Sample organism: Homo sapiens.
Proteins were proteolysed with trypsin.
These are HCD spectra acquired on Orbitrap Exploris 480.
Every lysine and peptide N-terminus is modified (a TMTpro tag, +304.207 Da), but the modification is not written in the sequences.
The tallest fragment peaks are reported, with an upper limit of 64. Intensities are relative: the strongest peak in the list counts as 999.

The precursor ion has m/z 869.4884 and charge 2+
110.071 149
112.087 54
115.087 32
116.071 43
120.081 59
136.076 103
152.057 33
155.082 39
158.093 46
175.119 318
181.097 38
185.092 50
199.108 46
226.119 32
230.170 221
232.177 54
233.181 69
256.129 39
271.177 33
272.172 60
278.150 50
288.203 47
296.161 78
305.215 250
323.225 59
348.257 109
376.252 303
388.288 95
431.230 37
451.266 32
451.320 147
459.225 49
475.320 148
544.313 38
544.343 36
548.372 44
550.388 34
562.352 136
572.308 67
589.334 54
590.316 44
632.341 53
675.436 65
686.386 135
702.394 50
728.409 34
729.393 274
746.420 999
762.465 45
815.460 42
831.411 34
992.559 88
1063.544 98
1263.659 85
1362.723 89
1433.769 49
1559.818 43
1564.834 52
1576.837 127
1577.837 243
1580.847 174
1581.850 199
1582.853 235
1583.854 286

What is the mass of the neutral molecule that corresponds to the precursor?
Taking the proton mass 1.00728 off the m/z and then multiplying by 2 gives 1736.962 Da.

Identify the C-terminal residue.
Arginine (R)

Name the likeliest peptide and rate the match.
AVSISTEPPTYLR
Certainty: almost certain

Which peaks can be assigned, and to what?
175.119: y1 +R
288.203: y2 +L
451.266: y3 +Y
746.420: y6 +PPT
1063.544: y9 +STE
1263.659: y11 +SI
1362.723: y12 +V
376.252: b1 +A
475.320: b2 +V
562.352: b3 +S
675.436: b4 +I
762.465: b5 +S
992.559: b7 +TE
158.093: y1-NH3
271.177: y2-NH3
728.409: y6-H2O
729.393: y6-NH3
544.343: b3-H2O
348.257: a1
181.097: int. PT-H2O
199.108: int. PT
278.150: int. PPT-H2O
296.161: int. PPT
459.225: int. PPTY
572.308: int. PPTYL
112.087: imm(R-NH3)
136.076: imm(Y)
305.215: whole tag

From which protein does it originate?
SWI/SNF-related matrix-associated actin-dependent regulator of chromatin subfamily B member 1 (SMARCB1, Q12824), residues 109 to 121.

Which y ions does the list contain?
y1, y2, y3, y6, y9, y11 and y12.

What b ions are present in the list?
b1, b2, b3, b4, b5 and b7.

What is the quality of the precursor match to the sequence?
A theoretical m/z of 869.4889 puts the error at -0.6 ppm.